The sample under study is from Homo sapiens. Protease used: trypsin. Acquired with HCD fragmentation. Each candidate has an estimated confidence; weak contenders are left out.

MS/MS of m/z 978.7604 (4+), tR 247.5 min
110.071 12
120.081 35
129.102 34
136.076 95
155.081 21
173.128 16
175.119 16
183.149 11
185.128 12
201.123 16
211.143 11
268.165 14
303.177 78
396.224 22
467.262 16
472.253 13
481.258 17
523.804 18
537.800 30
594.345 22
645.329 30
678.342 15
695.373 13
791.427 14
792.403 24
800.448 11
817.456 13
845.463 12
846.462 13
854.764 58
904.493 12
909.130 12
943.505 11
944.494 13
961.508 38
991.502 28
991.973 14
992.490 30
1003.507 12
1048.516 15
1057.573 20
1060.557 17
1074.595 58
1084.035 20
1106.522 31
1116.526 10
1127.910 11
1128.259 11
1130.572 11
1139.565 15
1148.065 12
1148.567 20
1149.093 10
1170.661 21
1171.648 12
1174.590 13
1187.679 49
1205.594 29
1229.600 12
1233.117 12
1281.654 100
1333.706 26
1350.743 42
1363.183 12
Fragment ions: 175.119 is y1 +R; 303.177 is y2 +Q; 645.329 is y6; 792.403 is y7 +F; 991.502 is y9 +AQ; 1106.522 is y10 +D; 1205.594 is y11 +V; 991.973 is y17²⁺; 1048.516 is y18²⁺ +L; 1084.035 is y19²⁺ +A; 1148.065 is y20²⁺ +Q; 1233.117 is y22²⁺ +GL; 1281.654 is y23²⁺ +P; 854.764 is y23³⁺; 1363.183 is y24²⁺ +Y; 909.130 is y24³⁺; 1003.507 is y27³⁺ +GLL; 817.456 is b7; 904.493 is b8 +S; 961.508 is b9 +G; 481.258 is b9²⁺; 1074.595 is b10 +L; 537.800 is b10²⁺; 1187.679 is b11 +L; 594.345 is b11²⁺; 1350.743 is b12 +Y; 1127.910 is b31³⁺; 943.505 is b9-H2O; 472.253 is b9-H2O²⁺; 1057.573 is b10-NH3; 1170.661 is b11-NH3; 800.448 is b15-H2O²⁺; 155.081 is PG internal; 173.128 is LS-CO internal; 183.149 is PL-CO internal; 185.128 is AL internal; 201.123 is LS internal; 211.143 is PL internal; 268.165 is PGL internal; 396.224 is PGLQ internal; 467.262 is PGLQA internal; 110.071 is H immonium; 120.081 is F immonium; 136.076 is Y immonium; 1148.567 is y20²⁺ isotope
Match: QVEHPLLSGLLYPGLQALDEEYLKVDAQFGGIDQR - near certain
Modified residues: none | Molecular formula: C177H275N45O55 | Calculated monoisotopic mass: 3911.0105 Da | Mass error: +0.5 ppm | Cleavages seen: 19 of 34 | From protein: Tyrosine--tRNA ligase, cytoplasmic (YARS1, P54577) | Location: 155-189 | Taxon: Homo sapiens | Neutral mass: 3911.012 Da | Order not fixed by the main ion series: Q1-L7, G14-L15, D19-K24, A27-Q28, I32-D33